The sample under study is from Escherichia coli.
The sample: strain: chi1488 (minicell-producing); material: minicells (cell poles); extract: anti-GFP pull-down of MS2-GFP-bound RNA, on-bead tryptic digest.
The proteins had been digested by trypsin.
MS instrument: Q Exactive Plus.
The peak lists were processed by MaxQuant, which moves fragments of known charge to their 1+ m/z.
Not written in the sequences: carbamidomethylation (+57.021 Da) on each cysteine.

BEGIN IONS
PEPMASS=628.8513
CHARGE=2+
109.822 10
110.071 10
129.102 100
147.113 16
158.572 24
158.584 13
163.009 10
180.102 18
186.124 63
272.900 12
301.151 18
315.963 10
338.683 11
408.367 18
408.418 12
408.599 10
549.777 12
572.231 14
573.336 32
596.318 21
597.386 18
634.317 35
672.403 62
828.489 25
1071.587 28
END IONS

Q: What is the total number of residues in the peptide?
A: A total of 12 residues.

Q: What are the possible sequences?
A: GKDQGVVVNNVK
Assignment confidence: 99%

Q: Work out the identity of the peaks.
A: 129.102 (y1-H2O), 147.113 (y1), 186.124 (b2), 301.151 (b3), 573.336 (y5), 672.403 (y6), 828.489 (y8), 1071.587 (y10)

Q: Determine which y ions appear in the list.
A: y1, y5, y6, y8 and y10.

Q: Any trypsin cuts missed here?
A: Total missed: 1 (after K2).

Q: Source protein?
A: Periplasmic serine endoprotease DegP (degP, P0C0V1), residues 406 to 417.